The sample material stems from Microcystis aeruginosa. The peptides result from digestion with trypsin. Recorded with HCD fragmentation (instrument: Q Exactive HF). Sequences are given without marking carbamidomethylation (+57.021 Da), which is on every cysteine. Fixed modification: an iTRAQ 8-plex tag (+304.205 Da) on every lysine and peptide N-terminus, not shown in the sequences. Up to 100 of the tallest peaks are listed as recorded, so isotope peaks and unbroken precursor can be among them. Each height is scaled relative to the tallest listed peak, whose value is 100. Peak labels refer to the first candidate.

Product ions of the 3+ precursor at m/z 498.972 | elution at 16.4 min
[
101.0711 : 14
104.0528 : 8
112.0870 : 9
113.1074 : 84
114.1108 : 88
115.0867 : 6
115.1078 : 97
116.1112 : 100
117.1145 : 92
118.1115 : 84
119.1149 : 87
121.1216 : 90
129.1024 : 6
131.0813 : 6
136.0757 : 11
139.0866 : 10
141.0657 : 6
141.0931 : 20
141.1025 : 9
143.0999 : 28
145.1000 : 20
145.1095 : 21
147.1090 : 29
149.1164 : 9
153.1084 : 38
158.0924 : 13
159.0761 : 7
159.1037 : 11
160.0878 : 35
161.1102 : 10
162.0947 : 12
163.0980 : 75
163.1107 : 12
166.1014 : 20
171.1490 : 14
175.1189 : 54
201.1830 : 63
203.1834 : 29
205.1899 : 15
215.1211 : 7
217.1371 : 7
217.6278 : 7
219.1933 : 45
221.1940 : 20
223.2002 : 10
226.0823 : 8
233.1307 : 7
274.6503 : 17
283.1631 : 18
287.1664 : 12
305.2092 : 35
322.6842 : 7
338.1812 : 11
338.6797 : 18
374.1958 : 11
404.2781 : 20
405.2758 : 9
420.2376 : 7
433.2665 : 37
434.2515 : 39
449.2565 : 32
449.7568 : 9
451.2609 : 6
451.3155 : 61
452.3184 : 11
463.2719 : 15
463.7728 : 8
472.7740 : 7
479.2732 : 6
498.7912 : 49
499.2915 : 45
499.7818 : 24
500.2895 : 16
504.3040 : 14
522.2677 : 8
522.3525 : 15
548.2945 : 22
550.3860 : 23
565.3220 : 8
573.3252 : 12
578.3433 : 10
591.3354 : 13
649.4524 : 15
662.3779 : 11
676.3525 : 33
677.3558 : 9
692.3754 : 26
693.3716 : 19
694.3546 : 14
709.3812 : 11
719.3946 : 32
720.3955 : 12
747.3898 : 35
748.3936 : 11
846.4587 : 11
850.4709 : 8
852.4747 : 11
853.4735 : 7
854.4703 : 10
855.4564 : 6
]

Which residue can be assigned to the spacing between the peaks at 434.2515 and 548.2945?
Spacing 114.0430 -> asparagine (N), residue mass 114.0429.

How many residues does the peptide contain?
Number of residues: 8.

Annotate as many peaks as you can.
y1 451.32, y2 550.39, y3 649.45, b1 434.25, b2 548.29, b3 676.35, b4 747.39, b5 846.46, a4 719.39, Imm-Q 101.07, whole tag 305.21, reporter 113.11, reporter 114.11, reporter 115.11, reporter 116.11, reporter 117.11, reporter 118.11, reporter 119.11, reporter 121.12, y1 iso1 452.32, b3 iso1 677.36, a4 iso1 720.40, b4 iso1 748.39

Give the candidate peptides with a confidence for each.
ENQAVVVK - confident, 99%